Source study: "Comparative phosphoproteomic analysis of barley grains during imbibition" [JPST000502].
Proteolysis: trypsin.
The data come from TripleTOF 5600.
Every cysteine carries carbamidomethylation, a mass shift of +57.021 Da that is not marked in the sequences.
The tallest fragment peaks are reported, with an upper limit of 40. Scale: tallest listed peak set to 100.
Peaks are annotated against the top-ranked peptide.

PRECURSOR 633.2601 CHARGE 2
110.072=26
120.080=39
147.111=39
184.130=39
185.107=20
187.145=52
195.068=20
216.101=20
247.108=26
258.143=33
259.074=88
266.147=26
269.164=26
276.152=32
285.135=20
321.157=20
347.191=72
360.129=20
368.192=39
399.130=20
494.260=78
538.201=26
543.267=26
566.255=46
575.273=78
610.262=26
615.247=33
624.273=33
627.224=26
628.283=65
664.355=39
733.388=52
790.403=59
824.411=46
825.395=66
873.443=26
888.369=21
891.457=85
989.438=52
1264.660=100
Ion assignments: {"259.074": "b(2)-H2O", "891.457": "y(9)-H3PO4", "494.260": "y(4)", "347.191": "y(3)", "790.403": "y(8)-H3PO4", "733.388": "y(7)-H3PO4", "989.438": "y(9)", "664.355": "y(6)", "120.080": "imm F", "147.111": "y(1)", "258.143": "y(2)-H2O", "276.152": "y(2)", "888.369": "y(8)", "360.129": "b(3)-H2O"}
Proposed sequence: EM[+15.9949]TGS[+79.9663]GIFAEK
Conf.: 99%
Mass error: +0.8 ppm